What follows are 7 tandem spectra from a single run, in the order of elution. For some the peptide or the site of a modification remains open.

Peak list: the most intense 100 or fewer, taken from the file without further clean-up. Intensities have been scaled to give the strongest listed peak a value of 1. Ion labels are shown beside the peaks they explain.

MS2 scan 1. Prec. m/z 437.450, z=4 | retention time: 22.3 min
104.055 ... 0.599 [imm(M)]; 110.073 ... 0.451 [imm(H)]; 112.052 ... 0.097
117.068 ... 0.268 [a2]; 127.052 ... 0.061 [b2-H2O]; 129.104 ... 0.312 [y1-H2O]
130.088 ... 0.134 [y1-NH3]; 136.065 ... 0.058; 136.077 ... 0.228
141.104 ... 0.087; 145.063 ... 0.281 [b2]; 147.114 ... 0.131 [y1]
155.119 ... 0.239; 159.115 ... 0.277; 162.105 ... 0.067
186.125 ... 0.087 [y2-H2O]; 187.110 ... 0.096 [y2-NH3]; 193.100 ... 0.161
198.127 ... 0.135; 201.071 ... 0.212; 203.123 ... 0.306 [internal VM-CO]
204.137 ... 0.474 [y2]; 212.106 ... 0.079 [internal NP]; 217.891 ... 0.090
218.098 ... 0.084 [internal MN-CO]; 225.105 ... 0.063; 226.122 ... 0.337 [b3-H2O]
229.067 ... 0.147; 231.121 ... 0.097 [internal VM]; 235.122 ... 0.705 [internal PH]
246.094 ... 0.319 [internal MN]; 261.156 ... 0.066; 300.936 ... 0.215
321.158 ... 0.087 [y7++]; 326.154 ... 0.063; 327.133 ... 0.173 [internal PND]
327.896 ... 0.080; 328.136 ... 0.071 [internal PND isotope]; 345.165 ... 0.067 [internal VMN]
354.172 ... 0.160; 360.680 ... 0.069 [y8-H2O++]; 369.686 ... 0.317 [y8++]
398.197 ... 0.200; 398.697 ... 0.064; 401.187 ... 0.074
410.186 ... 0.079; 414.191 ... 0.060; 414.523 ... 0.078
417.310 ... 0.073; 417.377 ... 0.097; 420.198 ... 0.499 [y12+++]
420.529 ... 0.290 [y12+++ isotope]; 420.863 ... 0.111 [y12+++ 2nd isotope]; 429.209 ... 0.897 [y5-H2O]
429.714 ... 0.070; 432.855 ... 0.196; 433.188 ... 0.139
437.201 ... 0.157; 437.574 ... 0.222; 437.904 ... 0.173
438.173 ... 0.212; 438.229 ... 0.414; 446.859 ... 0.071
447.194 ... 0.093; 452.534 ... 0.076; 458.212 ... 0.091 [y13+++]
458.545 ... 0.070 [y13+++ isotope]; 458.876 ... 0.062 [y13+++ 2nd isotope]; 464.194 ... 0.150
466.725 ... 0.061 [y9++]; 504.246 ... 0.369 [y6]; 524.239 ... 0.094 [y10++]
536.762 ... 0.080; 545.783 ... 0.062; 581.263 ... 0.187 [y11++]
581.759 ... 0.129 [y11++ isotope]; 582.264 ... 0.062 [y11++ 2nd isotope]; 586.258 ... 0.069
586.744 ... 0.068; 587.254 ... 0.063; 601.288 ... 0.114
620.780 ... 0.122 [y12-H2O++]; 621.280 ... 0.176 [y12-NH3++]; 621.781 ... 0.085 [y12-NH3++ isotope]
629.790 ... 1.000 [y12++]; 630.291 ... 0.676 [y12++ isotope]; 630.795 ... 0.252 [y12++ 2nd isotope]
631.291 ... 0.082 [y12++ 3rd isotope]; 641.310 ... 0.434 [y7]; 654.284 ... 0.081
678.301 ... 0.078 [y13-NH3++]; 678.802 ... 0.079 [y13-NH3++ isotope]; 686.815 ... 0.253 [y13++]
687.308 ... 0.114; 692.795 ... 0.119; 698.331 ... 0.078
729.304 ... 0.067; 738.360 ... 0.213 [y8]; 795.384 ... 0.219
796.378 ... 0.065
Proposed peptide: GSVMNPNDH(+57.02)PHGGGEGK [60%]; or GSVMNPNDHPH(+57.02)GGGEGK [15%]
Observed mass: 1745.771 Da

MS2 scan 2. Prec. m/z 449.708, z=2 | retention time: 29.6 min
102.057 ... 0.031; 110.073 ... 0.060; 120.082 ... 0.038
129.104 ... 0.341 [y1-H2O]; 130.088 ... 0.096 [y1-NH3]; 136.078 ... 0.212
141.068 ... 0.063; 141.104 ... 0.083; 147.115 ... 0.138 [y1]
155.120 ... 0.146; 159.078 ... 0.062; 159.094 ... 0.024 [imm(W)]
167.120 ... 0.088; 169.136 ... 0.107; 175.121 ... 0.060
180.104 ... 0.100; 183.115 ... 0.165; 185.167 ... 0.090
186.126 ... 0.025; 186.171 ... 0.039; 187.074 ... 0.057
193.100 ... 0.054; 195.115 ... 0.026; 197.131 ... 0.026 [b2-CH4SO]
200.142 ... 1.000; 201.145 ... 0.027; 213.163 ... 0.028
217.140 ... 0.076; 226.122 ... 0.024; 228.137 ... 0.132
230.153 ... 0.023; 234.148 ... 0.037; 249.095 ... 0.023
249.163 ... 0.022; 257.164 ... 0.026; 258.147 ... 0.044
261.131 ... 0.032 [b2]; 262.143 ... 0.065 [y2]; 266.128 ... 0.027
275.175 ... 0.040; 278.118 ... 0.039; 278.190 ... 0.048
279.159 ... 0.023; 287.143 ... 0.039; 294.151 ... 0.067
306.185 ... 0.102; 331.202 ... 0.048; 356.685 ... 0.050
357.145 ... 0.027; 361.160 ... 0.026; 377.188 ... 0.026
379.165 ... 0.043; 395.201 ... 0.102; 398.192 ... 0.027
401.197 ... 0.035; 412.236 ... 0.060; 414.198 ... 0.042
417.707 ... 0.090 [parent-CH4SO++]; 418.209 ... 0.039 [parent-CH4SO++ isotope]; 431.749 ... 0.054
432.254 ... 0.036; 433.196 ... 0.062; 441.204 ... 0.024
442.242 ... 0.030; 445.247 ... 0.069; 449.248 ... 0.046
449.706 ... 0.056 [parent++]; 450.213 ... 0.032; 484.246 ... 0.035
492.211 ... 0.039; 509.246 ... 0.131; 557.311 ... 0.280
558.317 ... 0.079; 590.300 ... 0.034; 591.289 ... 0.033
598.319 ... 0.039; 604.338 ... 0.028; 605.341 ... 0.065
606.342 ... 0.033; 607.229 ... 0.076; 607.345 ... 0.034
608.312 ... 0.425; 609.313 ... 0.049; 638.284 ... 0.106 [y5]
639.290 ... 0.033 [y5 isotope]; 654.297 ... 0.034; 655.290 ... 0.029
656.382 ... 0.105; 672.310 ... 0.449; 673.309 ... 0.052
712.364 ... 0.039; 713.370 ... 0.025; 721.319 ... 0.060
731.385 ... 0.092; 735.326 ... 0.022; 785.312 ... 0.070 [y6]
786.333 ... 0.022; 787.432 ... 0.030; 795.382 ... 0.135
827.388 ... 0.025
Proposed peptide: IM(+15.99)AW(+31.99)SDK [40%]
Observed mass: 897.401 Da

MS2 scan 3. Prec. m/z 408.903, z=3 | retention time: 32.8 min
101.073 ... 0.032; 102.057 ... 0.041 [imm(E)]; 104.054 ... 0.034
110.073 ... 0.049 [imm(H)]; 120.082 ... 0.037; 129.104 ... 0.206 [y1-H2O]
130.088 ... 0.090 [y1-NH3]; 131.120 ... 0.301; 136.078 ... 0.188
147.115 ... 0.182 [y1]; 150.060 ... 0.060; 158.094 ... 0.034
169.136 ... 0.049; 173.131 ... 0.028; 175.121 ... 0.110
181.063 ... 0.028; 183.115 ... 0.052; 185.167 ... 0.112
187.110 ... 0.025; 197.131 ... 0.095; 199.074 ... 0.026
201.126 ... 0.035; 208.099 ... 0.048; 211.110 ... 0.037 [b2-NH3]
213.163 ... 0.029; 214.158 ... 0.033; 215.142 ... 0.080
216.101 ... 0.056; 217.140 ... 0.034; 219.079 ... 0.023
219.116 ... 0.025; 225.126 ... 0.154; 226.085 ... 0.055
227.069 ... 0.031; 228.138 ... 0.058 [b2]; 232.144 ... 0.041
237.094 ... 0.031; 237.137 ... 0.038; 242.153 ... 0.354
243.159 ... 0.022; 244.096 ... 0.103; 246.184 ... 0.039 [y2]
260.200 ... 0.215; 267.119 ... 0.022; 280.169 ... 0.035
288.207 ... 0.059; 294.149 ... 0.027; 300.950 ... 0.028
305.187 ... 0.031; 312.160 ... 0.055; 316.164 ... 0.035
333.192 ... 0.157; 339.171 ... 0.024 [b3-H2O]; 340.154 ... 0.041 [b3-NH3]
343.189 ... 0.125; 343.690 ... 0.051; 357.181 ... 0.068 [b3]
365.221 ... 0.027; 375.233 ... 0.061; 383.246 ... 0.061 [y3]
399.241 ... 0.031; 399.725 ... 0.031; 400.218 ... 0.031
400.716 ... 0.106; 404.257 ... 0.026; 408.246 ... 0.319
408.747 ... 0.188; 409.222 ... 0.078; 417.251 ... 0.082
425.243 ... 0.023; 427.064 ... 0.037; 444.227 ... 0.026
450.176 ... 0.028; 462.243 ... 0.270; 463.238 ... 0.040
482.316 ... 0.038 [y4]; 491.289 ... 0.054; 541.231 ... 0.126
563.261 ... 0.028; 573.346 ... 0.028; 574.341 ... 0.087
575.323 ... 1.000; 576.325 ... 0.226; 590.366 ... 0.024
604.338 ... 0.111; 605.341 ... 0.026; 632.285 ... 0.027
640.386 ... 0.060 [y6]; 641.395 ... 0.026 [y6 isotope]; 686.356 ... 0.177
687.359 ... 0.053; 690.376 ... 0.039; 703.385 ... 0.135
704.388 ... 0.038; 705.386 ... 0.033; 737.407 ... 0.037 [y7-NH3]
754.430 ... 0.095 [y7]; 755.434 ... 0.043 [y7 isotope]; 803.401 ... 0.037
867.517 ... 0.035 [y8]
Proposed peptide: LNEINGTVHVK selected as M+1 [90%]
Modified residues: none
Molecular formula: C53H90N16O17
Intensity explained: 15%
Bonds covered: 8 of 10
Observed mass: 1223.687 Da (M+1 peak)

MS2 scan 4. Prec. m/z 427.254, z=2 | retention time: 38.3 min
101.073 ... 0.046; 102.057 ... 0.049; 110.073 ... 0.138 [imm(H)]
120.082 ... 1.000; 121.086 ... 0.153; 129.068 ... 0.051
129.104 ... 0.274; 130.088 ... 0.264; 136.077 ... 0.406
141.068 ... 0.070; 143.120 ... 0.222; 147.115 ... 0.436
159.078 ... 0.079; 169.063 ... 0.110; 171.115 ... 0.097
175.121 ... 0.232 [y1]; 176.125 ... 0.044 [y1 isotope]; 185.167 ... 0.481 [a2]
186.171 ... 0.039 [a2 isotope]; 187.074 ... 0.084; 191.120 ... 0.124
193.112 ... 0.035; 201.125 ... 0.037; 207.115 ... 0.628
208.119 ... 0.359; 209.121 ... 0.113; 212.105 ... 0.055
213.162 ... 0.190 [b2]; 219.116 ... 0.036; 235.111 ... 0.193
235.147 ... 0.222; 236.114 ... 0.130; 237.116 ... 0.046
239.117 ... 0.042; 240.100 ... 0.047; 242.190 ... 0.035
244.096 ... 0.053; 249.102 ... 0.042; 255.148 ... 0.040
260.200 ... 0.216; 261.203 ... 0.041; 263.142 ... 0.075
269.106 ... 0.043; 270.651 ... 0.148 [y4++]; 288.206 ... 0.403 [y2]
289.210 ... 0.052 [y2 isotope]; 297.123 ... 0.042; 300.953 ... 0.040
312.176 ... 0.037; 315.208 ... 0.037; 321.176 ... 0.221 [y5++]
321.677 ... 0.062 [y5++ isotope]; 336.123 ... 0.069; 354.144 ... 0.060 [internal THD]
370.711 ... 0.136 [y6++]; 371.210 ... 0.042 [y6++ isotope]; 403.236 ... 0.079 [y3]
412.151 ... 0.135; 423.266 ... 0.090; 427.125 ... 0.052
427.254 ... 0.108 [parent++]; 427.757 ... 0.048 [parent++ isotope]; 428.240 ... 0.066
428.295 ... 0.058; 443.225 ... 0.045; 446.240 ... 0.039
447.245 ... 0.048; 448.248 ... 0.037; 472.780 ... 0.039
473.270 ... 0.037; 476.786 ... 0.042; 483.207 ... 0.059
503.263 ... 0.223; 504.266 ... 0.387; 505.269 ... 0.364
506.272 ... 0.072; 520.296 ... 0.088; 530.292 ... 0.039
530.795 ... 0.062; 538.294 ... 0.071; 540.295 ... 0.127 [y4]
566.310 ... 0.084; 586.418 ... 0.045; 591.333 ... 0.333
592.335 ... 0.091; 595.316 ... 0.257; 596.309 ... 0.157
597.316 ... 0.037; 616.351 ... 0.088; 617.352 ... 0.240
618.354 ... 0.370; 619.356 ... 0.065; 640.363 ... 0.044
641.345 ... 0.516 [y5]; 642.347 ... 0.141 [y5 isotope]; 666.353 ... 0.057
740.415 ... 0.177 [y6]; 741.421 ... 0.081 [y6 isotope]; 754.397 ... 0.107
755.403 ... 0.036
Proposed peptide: IVTHDLR [99%]
Modified residues: none
Molecular formula: C37H64N12O11
Intensity explained: 26%
Bonds covered: 6 of 6
Observed mass: 852.493 Da
Specificity: one end was not made by the enzyme

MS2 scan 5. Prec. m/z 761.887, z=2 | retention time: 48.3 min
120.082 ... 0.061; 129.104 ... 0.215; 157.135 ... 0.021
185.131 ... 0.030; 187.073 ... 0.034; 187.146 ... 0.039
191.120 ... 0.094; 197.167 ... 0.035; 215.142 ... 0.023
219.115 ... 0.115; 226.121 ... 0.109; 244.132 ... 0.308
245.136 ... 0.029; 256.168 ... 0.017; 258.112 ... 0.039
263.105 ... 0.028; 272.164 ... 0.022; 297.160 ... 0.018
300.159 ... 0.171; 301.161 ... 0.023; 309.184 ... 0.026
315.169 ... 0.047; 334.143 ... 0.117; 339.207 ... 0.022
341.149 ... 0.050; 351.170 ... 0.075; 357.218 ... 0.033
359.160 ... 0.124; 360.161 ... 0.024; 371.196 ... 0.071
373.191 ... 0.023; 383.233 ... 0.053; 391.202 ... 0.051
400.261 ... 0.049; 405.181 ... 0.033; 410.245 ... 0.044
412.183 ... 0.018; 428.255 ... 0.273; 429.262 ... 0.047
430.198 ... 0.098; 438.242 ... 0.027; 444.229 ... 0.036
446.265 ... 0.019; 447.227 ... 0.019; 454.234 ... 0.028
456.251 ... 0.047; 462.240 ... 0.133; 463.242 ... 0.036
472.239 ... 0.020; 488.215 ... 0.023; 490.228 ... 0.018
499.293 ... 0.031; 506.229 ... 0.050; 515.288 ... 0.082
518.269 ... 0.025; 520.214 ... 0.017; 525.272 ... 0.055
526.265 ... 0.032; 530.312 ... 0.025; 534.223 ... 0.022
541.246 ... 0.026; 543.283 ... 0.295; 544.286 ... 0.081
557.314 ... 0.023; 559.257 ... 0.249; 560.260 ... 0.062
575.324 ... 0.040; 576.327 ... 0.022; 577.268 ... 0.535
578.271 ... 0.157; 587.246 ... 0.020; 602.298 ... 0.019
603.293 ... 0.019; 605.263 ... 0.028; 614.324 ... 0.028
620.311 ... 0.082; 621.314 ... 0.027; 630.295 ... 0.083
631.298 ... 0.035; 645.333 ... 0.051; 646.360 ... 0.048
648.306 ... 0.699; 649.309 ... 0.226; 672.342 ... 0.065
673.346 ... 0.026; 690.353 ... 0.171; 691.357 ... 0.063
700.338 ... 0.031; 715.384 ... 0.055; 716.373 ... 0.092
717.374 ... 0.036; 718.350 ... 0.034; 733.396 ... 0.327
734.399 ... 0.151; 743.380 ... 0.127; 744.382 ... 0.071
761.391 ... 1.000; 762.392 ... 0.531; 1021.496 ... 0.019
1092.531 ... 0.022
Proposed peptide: unassigned
Observed mass: 1521.759 Da

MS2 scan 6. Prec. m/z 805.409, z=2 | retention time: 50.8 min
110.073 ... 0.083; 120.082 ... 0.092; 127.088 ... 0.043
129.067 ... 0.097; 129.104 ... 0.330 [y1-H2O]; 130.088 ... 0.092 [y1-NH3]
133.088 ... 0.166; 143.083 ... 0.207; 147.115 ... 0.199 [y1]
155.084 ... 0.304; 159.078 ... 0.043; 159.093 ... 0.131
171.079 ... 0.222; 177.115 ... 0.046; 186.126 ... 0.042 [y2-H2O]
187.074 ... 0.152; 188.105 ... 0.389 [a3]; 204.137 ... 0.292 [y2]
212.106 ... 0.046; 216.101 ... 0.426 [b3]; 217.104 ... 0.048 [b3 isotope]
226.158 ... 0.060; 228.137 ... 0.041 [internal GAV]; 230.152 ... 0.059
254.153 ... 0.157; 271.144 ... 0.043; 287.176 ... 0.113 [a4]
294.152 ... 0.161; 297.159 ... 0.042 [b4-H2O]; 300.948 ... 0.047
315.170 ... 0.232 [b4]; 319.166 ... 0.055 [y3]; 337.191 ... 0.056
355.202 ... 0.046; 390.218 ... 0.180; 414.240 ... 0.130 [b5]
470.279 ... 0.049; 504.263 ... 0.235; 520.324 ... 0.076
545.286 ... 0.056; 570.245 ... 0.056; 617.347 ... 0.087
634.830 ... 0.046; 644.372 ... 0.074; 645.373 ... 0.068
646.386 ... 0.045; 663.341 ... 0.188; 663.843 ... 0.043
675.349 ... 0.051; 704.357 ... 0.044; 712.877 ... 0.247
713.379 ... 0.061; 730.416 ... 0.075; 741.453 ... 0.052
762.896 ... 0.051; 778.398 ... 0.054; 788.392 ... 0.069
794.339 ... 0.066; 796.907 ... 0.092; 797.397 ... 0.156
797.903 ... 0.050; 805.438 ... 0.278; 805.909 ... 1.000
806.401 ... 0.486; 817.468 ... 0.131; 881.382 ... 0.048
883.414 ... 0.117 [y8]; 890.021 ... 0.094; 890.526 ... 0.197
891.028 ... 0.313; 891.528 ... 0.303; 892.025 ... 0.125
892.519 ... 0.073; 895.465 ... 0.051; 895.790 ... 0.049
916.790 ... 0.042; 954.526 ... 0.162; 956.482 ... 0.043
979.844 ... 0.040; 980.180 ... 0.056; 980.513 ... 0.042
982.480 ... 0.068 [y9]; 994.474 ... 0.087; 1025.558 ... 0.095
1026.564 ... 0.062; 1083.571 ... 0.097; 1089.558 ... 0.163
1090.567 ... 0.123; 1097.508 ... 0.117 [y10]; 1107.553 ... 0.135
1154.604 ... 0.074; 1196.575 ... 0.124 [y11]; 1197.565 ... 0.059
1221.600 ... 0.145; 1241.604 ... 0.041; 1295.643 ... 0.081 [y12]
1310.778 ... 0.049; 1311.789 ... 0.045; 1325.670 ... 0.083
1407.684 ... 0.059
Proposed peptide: SGAVVVDVGMNYVN(+0.98)GK [99%]
Modified residues: deamidation on N14
Molecular formula: C69H112N18O24S
Intensity explained: 24%
Bonds covered: 9 of 15
Observed mass: 1608.803 Da

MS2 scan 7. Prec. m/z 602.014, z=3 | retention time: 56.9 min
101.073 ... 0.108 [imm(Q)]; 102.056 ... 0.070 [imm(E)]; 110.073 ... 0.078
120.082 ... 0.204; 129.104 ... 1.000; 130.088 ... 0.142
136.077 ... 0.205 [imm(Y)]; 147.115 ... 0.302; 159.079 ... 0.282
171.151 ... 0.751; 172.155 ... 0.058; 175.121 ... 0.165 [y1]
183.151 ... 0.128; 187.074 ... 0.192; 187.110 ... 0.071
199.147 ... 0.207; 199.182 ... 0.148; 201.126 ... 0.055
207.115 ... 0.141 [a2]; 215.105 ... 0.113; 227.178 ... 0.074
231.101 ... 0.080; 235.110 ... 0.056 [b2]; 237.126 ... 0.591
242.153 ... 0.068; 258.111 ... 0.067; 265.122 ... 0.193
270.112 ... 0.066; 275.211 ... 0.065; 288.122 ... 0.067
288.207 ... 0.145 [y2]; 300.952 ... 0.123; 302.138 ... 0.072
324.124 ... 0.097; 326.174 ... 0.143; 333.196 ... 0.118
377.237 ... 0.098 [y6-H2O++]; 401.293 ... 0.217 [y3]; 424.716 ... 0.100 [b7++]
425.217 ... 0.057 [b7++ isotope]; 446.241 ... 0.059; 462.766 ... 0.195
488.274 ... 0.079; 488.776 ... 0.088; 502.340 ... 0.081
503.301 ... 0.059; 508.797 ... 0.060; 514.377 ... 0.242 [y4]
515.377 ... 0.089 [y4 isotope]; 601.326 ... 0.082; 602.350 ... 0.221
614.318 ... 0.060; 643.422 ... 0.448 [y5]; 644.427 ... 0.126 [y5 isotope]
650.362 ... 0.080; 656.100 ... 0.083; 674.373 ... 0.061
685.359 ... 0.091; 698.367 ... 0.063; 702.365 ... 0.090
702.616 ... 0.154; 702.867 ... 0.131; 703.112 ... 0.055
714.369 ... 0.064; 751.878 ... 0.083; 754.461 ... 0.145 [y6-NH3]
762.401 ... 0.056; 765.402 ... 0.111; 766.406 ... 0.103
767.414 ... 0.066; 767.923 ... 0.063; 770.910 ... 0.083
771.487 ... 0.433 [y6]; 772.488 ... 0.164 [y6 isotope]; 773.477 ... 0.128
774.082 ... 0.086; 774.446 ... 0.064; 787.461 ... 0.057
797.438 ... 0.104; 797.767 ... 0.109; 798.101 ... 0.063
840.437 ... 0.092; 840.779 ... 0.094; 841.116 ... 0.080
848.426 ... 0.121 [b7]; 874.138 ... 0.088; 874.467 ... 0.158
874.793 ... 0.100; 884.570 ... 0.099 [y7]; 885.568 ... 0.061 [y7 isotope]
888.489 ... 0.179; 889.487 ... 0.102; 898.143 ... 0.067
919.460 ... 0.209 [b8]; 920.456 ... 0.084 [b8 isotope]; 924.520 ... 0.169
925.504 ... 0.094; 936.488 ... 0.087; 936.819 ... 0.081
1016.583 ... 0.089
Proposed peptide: AYKIEQDALQELILR selected as M+1 [99%]
Modified residues: none
Molecular formula: C81H135N21O25
Intensity explained: 26%
Bonds covered: 9 of 14
Observed mass: 1803.020 Da (M+1 peak)

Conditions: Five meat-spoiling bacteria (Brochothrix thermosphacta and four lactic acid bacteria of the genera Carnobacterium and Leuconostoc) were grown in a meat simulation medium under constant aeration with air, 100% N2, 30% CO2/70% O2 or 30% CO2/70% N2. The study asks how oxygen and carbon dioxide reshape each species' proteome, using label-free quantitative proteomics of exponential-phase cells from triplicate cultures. Sample conditions: material: bacterial cells; medium: meat simulation medium; time: exponential growth phase. enzyme=trypsin. The instrument was Q Exactive HF-X, and the fragmentation method was HCD.